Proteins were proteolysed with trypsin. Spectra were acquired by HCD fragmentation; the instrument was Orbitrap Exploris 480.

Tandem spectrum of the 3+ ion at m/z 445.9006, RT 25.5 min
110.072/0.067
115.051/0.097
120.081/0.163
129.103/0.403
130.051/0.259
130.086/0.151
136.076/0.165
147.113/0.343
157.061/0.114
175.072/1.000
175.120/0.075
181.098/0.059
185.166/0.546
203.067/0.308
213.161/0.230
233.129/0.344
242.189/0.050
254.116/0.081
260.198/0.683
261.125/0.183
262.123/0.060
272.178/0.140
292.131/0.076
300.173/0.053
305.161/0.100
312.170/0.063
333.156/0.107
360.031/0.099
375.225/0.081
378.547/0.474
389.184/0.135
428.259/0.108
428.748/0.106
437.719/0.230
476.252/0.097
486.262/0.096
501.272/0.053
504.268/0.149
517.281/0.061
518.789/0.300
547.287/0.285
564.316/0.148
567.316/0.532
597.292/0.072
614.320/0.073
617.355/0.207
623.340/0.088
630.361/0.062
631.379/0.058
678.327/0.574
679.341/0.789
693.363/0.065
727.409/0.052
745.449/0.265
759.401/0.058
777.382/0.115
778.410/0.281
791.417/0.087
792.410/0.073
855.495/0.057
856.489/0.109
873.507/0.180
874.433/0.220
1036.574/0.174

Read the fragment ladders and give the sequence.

Given a precursor m/z of 445.9006 and a charge of 3+, the neutral mass equals 1334.680 Da.

Take water plus a proton (19.018) as the start and read the y series from the C-terminus:
y1 147.113: +128.095 = K
y2 260.198: +113.085 = L/I
y3 375.225: +115.027 = D
y4 504.268: +129.043 = E
y5 617.355: +113.087 = L/I
y6 745.449: +128.094 = K
y7 873.507: +128.058 = Q
y8 1036.574: +163.067 = Y
From the final y ion to the full peptide (MH+): 299.11 = a gap of unknown composition

These singly charged ions give only part of the sequence: <gap 299.11>YQKLEDLK. L = Leu or Ile.

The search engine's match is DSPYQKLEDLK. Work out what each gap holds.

DSP accounts for the 299.11 gap (calc. 299.112).
Total: 1334.672 Da calculated, 1334.680 Da from the precursor.

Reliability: 99%
Assigned peaks:
175.072 → a2
260.198 → y2
567.316 → y9++
378.547 → y9+++
129.103 → y1-H2O
147.113 → y1
203.067 → b2
518.789 → y8++
745.449 → y6
617.355 → y5
873.507 → y7
1036.574 → y8
136.076 → immonium Y
130.086 → y1-NH3
504.268 → y4
389.184 → internal-PYQ
856.489 → y7-NH3
428.748 → y7-NH3++
486.262 → y4-H2O
375.225 → y3
630.361 → internal-PYQKL
517.281 → internal-PYQK
759.401 → internal-PYQKLE
855.495 → y7-H2O
300.173 → y5-H2O++
242.189 → y2-H2O